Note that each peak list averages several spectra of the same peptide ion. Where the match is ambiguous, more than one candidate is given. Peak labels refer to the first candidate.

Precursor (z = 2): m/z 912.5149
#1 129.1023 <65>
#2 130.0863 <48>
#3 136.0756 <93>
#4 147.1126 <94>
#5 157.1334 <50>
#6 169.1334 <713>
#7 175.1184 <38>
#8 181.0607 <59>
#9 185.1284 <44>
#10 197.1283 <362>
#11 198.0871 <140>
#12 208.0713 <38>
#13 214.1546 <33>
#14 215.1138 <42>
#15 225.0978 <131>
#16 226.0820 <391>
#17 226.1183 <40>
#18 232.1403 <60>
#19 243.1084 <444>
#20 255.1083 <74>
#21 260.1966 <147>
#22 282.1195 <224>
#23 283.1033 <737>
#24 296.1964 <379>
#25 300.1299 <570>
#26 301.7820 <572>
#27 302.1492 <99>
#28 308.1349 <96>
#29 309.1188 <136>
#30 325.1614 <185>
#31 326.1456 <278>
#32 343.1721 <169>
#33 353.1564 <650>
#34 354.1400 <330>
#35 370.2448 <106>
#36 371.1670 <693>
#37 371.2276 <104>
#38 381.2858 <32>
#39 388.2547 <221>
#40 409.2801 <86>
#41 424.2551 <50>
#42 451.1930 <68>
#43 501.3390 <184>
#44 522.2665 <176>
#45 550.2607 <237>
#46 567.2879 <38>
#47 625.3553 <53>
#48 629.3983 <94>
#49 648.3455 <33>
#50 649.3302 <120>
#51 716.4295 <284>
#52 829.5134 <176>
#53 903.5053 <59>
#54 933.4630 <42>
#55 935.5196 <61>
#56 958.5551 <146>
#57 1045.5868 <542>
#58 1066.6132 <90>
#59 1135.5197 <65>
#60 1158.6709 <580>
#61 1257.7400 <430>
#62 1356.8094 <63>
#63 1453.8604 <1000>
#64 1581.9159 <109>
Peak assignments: y1 +K = 147.11 | y2 +L = 260.20 | y3 +Q = 388.25 | y4 +I = 501.34 | y5 +Q = 629.40 | y6 +S = 716.43 | y7 +I = 829.51 | y8 +E = 958.56 | y9 +S = 1045.59 | y10 +L = 1158.67 | y11 +V = 1257.74 | y12 +V = 1356.81 | y13 +P = 1453.86 | y15 +GA = 1581.92 | b2 +QN = 243.11 | b3 +G = 300.13 | b4 +A = 371.17 | b6 +PV = 567.29 | y1-H2O = 129.10 | y1-NH3 = 130.09 | y3-H2O = 370.24 | y3-NH3 = 371.23 | b2-H2O = 225.10 | b2-NH3 = 226.08 | b3-H2O = 282.12 | b3-NH3 = 283.10 | b4-H2O = 353.16 | b4-NH3 = 354.14 | b5-NH3 = 451.19 | b6-NH3 = 550.26 | b7-H2O = 648.35 | b7-NH3 = 649.33 | a2 = 215.11 | a4 = 343.17 | p-H2O(2+) = 903.51 | internal PV-CO = 169.13 | internal PV = 197.13 | internal GAP = 226.12 | internal PVV = 296.20 | internal PVVL = 409.28 | internal PVVLSE = 625.36
Matches:
1. QNGAPVVLSEISQIQLK, probability 50%
2. QNGAPVVLSELSQIQLK, probability 50%

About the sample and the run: The sample under study is from Escherichia coli. Fragmented using HCD.